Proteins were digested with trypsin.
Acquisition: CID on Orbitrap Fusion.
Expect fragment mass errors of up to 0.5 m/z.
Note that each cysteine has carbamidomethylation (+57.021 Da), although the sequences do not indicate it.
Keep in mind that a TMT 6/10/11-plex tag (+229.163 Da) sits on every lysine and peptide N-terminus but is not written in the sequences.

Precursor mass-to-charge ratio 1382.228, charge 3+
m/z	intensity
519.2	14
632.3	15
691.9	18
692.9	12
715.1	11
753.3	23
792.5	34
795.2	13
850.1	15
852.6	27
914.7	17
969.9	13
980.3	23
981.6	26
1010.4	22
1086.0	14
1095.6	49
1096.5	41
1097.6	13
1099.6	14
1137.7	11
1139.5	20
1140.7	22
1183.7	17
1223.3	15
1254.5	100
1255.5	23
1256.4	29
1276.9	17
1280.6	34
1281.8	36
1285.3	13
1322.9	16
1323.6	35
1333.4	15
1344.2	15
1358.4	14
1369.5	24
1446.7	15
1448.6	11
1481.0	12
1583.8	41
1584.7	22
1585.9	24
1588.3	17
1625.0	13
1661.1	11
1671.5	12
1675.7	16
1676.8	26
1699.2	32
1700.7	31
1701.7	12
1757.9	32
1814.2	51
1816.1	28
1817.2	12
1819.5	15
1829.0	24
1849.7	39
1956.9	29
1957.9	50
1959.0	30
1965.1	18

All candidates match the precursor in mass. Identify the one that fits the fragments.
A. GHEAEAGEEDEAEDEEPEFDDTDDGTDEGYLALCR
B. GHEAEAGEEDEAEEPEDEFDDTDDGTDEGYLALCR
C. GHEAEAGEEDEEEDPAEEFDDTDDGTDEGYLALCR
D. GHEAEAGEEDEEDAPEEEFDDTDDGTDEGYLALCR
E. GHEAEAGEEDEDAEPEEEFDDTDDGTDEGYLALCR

Option A.

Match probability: 99%
Labelled peaks: y4 at 519.2, y5 at 632.3, b5 at 753.3, b13^2 at 792.5, b14^2 at 850.1, y7 at 852.6, b15^2 at 914.7, y8 at 981.6, b8 at 1010.4, b9 at 1139.5, b20^2 at 1223.3, y11 or b10 at 1254.5, b21^2 at 1280.6, y22^2 at 1281.8, y12 at 1369.5, b13 at 1583.8, b13 iso1 at 1584.7, y14 at 1585.9, y29^2 at 1661.1, b29^2 at 1675.7, y15 at 1700.7, y15 iso1 at 1701.7, b31^2 at 1814.2, b32^2 at 1849.7, b16 at 1956.9